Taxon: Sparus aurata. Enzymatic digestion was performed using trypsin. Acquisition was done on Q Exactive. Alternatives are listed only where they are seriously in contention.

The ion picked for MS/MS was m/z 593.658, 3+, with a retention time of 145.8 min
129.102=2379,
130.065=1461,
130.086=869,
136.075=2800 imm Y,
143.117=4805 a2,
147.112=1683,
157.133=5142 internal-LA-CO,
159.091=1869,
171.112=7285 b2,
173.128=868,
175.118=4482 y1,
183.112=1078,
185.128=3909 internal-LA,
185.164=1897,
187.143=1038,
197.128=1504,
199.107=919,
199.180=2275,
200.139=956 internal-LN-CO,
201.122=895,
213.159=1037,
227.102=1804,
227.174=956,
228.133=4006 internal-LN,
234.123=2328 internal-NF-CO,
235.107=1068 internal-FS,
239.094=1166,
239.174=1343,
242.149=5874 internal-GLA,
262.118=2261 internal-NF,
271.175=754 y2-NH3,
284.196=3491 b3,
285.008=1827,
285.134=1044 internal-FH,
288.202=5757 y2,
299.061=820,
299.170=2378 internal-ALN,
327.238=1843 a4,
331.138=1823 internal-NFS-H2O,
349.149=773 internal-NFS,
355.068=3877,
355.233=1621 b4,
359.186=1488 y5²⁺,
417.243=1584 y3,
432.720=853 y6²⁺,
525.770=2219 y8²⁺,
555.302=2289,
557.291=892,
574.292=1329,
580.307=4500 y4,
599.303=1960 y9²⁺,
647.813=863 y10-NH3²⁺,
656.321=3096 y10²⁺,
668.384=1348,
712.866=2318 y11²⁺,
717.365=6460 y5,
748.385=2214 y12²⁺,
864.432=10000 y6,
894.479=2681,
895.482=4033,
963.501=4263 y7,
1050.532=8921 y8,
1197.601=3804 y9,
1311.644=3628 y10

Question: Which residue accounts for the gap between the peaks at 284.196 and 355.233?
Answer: They sit 71.037 apart, and that matches alanine (A) (residue mass 71.037).

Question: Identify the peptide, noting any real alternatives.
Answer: LGLALNFSVFHYEIR
Chance of being right: 99%